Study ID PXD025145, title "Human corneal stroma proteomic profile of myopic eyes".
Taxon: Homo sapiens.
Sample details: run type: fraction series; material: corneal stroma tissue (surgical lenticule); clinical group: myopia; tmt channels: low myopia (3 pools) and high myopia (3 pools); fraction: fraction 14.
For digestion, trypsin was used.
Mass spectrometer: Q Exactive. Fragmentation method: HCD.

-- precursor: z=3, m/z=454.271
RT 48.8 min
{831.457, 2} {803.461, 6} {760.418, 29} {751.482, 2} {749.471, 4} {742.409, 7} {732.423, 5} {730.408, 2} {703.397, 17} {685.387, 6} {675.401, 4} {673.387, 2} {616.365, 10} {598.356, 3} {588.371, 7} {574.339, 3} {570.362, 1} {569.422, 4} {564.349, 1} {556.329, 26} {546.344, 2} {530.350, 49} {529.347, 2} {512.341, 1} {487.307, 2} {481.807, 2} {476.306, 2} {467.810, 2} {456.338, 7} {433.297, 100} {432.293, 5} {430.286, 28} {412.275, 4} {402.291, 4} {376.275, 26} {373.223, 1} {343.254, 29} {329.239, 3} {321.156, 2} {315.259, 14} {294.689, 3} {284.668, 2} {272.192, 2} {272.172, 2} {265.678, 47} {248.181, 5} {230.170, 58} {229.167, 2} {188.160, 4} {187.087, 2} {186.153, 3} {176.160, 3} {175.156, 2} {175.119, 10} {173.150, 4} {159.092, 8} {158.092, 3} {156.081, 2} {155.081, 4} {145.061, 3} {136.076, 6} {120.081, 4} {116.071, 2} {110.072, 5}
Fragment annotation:
145.06	SG internal
155.08	PG internal
159.09	Imm-W
230.17	cleaved tag
265.68	y3²⁺
315.26	a1
343.25	b1
373.22	y6²⁺
376.28	y1
402.29	a2
412.28	b2-H2O
430.29	b2
433.30	y2
512.34	y3-H2O
530.35	y3
588.37	a3
598.36	b3-H2O
616.37	b3
675.40	a4
685.39	b4-H2O
703.40	b4
732.42	a5
742.41	b5-H2O
760.42	b5
803.46	a6
831.46	b6
Match: [TMT6plex]-LSWSGAPGK[TMT6plex]
Certainty: 0.99
Chemical formula: C57[13C]8H103N13[15N]2O16
Backbone bonds with an ion: 8 of 8
Species: Homo sapiens